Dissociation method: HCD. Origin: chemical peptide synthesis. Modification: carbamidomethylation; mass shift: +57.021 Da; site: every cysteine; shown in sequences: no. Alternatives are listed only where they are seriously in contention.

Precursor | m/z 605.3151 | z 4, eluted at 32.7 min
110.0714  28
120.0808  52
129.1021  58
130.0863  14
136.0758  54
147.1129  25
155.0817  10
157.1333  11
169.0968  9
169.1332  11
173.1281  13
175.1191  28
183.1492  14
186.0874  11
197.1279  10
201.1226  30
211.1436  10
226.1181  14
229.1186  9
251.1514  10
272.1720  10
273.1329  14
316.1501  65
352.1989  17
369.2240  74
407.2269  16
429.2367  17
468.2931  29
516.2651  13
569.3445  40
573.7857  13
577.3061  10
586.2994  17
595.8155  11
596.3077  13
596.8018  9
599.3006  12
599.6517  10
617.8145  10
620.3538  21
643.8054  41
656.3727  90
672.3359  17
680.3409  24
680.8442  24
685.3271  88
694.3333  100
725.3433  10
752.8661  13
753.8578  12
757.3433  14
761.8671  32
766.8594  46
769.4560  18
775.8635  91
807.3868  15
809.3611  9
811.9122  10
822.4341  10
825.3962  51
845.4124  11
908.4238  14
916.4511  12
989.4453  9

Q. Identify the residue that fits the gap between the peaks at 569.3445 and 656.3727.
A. The match is serine (S): gap 87.0282, residue mass 87.0320.

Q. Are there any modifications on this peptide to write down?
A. No, none to report.

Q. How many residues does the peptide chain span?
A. 22 residues in total.

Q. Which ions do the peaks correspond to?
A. 175.12 y1, 272.17 y2, 369.22 y3, 468.29 y4, 569.34 y5, 656.37 y6, 769.46 y7, 586.30 b11²⁺, 643.81 b12²⁺, 694.33 b13²⁺, 775.86 b14²⁺, 825.40 b15²⁺, 352.20 y3-NH3, 680.34 y12-NH3²⁺, 155.08 b2-H2O, 226.12 b3-H2O, 685.33 b13-H2O²⁺, 766.86 b14-H2O²⁺, 916.45 b17-H2O²⁺, 169.13 int VP-CO, 173.13 int IS-CO, 197.13 int VP, 201.12 int IS, 110.07 immonium H, 136.08 immonium Y, 680.84 y12-NH3²⁺ 13C

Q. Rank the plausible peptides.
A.
- ATALTRHAYGEDTYVISTVPPR: confident